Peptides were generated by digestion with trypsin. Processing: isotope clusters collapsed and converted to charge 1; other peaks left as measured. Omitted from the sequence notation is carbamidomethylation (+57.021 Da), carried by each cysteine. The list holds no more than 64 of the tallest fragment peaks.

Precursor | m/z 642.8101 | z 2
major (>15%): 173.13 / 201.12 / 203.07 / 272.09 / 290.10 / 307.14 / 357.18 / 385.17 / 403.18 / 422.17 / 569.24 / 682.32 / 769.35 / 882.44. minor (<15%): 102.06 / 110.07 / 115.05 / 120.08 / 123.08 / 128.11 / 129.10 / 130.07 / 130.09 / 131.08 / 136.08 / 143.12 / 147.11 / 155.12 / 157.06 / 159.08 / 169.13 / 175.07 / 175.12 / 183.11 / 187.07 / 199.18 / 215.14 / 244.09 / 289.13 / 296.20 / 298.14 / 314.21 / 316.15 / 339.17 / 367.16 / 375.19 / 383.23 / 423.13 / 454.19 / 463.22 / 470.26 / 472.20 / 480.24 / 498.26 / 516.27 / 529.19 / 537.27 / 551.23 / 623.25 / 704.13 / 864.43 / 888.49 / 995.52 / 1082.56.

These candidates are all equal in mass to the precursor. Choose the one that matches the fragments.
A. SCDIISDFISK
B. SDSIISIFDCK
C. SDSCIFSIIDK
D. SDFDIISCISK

B = SDSIISIFDCK.

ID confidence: firm, 99%
Peak assignments:
ion	m/z
y1	147.11
y2	307.14
y3	422.17
y4	569.24
y5	682.32
y6	769.35
y7	882.44
y8	995.52
y9	1082.56
b2	203.07
b3	290.10
b4	403.18
b5	516.27
y1-H2O	129.10
y1-NH3	130.09
y2-H2O	289.13
y4-H2O	551.23
y7-H2O	864.43
b3-H2O	272.09
b4-H2O	385.17
a2	175.07
a4	375.19
int(SI-CO)	173.13
int(SI-H2O)	183.11
int(SI)	201.12
int(SII-H2O)	296.20
int(DSI-H2O)	298.14
int(SII)	314.21
int(DSI)	316.15
int(FDC)	423.13
int(SIFD)	463.22
immonium F	120.08